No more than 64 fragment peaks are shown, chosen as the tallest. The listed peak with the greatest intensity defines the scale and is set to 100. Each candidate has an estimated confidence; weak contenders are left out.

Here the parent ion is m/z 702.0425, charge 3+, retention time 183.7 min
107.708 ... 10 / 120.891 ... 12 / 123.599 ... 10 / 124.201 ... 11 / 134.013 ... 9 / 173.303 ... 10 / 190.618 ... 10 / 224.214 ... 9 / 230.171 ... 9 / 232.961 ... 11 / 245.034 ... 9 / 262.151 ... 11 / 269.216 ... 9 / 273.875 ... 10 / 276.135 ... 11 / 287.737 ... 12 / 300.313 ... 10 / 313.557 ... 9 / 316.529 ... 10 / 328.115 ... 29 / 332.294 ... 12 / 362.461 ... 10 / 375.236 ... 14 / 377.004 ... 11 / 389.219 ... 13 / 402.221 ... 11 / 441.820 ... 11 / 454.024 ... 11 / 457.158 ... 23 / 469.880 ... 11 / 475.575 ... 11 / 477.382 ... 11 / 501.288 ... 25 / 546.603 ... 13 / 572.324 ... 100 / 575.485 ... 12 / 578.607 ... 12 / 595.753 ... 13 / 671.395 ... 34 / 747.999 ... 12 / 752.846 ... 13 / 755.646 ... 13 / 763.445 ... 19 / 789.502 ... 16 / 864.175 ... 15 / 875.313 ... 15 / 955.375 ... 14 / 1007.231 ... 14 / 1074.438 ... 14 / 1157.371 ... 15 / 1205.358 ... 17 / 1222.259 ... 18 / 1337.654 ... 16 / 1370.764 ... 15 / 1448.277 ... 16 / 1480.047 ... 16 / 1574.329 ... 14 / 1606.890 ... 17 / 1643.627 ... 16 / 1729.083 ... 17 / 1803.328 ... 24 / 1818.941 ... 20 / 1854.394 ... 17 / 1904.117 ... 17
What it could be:
- (tmt)-DGVAVTPDDEIFQLLSR, high, 90%
Chemical formula: C90[13C]4H151N22[15N]O31 | Theoretical neutral mass: 2103.1051 Da | Precursor mass error: +0.3 ppm | Explained intensity: 29% | Order taken from the database: D1-G2, T6-I11, F12-L14, S16-R17
Ion assignments: 230.17 whole tag | 262.15 y2 | 328.12 int(PDD) | 375.24 y3 | 389.22 int(IFQ) | 402.22 b2 | 457.16 int(PDDE) | 501.29 b3 | 572.32 b4 | 671.40 b5 | 763.45 y6

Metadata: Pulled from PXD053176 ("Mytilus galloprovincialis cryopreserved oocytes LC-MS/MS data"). In terms of species, the sample is from Mytilus galloprovincialis. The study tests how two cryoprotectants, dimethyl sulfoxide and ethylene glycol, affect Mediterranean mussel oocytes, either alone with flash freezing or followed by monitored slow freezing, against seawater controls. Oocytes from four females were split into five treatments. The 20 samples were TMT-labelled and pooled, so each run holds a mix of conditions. The sample: material: oocytes; multiplexed conditions: seawater control, DMSO 1.5 M, ethylene glycol 1.5 M, each cryoprotectant with flash freezing or monitored slow freezing; fraction: 4. Enzyme: trypsin. Mass spectrometer: LTQ Orbitrap Elite.